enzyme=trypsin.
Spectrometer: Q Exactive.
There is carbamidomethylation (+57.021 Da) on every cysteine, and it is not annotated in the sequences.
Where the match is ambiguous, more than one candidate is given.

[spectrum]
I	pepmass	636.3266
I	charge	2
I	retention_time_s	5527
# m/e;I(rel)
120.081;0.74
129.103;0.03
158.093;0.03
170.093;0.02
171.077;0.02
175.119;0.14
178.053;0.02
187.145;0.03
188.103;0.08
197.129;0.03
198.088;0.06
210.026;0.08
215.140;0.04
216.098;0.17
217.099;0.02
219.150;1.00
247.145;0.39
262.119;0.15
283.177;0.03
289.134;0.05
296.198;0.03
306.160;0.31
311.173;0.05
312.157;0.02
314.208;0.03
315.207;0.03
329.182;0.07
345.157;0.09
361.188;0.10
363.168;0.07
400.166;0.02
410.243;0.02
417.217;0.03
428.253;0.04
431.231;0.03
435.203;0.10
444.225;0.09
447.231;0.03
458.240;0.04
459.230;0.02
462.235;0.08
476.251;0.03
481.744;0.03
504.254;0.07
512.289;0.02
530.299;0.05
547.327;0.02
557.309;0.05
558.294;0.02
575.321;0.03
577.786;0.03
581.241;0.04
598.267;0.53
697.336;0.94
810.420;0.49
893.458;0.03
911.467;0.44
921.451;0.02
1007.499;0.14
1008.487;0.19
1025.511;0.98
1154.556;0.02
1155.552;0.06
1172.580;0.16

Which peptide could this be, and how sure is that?
VFNTLVYEMR - 99%

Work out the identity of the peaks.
{"y1": 175.12, "y2": 306.16, "y3": 435.20, "y4": 598.27, "y5": 697.34, "y6": 810.42, "y7": 911.47, "y8": 1025.51, "y9": 1172.58, "b2": 247.15, "b3": 361.19, "b4": 462.24, "b5": 575.32, "y1-NH3": 158.09, "y2-NH3": 289.13, "y4-NH3": 581.24, "y7-H2O": 893.46, "y7-H2O²⁺": 447.23, "y8-H2O": 1007.50, "y8-NH3": 1008.49, "y8-H2O²⁺": 504.25, "y9-NH3": 1155.55, "y9-H2O²⁺": 577.79, "b4-H2O": 444.23, "b5-H2O": 557.31, "b5-NH3": 558.29, "a2": 219.15, "a5": 547.33, "int TL-CO": 187.15, "int NT-CO": 188.10, "int TL-H2O": 197.13, "int NT-H2O": 198.09, "int TL": 215.14, "int NT": 216.10, "int FN": 262.12, "int TLV-H2O": 296.20, "int NTL-H2O": 311.17, "int TLV": 314.21, "int NTL": 329.18, "int FNT-H2O": 345.16, "int FNT": 363.17, "int NTLV": 428.25, "int FNTL": 476.25, "F immonium": 120.08}

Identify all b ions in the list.
b2, b3, b4 and b5.